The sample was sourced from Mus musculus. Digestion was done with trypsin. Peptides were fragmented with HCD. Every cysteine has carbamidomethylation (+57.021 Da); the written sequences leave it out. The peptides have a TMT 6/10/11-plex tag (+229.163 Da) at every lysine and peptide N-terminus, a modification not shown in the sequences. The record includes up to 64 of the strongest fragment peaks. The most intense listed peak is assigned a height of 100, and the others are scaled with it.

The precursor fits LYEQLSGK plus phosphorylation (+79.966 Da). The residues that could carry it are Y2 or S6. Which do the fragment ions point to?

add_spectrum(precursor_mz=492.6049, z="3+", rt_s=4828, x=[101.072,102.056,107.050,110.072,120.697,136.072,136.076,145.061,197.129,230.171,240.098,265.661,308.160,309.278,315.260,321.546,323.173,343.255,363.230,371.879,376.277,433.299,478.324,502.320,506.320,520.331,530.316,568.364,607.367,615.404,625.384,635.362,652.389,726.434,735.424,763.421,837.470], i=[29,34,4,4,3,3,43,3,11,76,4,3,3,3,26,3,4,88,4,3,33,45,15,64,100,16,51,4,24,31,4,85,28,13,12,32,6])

Modified at S6: LYEQLS[Phospho]GK. The assignment to S6 agrees with b2 at 506.320, b3 at 635.362 and b4 at 763.421, while the assignment to Y2 does not.

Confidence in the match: 99%
Assignments:
101.07,immonium Q
102.06,immonium E
136.08,immonium Y
230.17,whole tag
315.26,a1
343.26,b1
376.28,y1
433.30,y2
478.32,a2
502.32,y3-H3PO4
506.32,b2
607.37,a3
615.40,y4-H3PO4
635.36,b3
735.42,a4
763.42,b4